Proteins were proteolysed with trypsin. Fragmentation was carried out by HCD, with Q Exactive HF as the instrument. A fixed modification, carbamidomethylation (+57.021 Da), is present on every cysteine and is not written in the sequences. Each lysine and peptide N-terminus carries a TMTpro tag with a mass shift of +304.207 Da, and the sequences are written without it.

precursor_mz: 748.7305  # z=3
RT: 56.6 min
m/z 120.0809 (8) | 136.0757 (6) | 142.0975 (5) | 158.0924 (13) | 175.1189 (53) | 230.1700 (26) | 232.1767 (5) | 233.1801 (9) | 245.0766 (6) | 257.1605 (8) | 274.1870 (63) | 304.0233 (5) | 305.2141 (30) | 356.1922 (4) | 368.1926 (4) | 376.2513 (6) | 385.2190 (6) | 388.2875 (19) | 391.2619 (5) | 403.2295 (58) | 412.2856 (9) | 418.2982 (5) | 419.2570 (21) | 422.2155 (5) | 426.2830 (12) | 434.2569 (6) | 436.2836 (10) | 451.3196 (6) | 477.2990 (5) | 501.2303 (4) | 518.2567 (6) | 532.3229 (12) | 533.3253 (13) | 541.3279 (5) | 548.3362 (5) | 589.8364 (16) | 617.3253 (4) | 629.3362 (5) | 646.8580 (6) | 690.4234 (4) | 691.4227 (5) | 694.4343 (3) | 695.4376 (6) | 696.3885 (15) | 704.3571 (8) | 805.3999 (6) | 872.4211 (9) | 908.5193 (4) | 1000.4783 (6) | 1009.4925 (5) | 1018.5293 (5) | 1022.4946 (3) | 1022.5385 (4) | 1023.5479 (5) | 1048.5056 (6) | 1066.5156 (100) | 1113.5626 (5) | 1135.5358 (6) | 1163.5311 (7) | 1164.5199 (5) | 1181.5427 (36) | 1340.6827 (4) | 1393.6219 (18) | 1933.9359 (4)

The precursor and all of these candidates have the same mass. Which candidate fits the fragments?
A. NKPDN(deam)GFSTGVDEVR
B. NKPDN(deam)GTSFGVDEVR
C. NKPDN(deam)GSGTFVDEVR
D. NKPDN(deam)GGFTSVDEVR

D = NKPDN(deam)GGFTSVDEVR. Matched fragment ions of the b and y series: 13 for A, 13 for B, 13 for C and 16 for D.

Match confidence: secure
Annotated peaks: y1 (175.1189), y2 (274.1870), y3 (403.2295), y4 (518.2567), y5 (617.3253), y6 (704.3571), y7 (805.3999), y9 (1009.4925), y10 (1066.5156), y11 (1181.5427), y13 (1393.6219), b1 (419.2570), b2 2+ (426.2830), b4 2+ (532.3229), b5 2+ (589.8364), b7 2+ (646.8580), y1-NH3 (158.0924), y2-NH3 (257.1605), y3-H2O (385.2190), y4-NH3 (501.2303), y10-H2O (1048.5056), y11-H2O (1163.5311), y11-NH3 (1164.5199), a1 (391.2619), int. DE (245.0766), imm. F (120.0809), whole tag (305.2141)